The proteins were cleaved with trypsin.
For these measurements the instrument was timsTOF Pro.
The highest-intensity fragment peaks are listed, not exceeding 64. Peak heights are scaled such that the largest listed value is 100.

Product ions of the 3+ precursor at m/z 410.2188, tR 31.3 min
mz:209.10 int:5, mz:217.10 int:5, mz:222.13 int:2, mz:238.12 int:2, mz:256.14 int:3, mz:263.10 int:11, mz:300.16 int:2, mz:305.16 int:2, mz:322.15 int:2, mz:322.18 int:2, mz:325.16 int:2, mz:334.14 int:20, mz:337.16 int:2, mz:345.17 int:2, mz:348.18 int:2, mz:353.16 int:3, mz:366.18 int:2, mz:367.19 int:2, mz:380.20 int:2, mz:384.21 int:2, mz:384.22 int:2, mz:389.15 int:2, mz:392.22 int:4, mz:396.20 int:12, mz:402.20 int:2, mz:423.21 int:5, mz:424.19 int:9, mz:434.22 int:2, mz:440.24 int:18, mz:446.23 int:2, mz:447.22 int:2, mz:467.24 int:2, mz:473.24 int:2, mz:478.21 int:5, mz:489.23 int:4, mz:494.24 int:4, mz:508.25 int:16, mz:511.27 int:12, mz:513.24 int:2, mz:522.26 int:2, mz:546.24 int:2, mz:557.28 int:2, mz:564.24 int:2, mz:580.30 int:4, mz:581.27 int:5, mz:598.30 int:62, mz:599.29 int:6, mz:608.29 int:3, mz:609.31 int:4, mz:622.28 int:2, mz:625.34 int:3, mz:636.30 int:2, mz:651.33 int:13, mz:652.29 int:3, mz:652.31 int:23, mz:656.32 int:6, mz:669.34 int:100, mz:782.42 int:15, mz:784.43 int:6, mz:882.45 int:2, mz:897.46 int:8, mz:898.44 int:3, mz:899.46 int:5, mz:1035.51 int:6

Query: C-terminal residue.
R, that is, arginine.

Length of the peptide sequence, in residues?
A total of 12 residues.

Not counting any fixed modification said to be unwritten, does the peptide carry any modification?
Nope.

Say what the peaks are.
* 209.10 = int. HA
* 256.14 = y5²⁺
* 263.10 = int. FD
* 300.16 = int. DIA
* 334.14 = int. AFD
* 337.16 = int. AGHA
* 353.16 = int. SAGH
* 423.21 = y4-NH3
* 440.24 = y4
* 447.22 = b4
* 511.27 = y5
* 580.30 = y6-H2O
* 598.30 = y6
* 651.33 = y7-H2O
* 652.31 = y7-NH3
* 669.34 = y7
* 782.42 = y8

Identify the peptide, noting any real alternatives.
1. LAFDIASAGHAR, confident

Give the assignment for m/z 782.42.
The peak at m/z 782.42 is the ion y8, which here means the last 8 residues (IASAGHAR), charge 1+.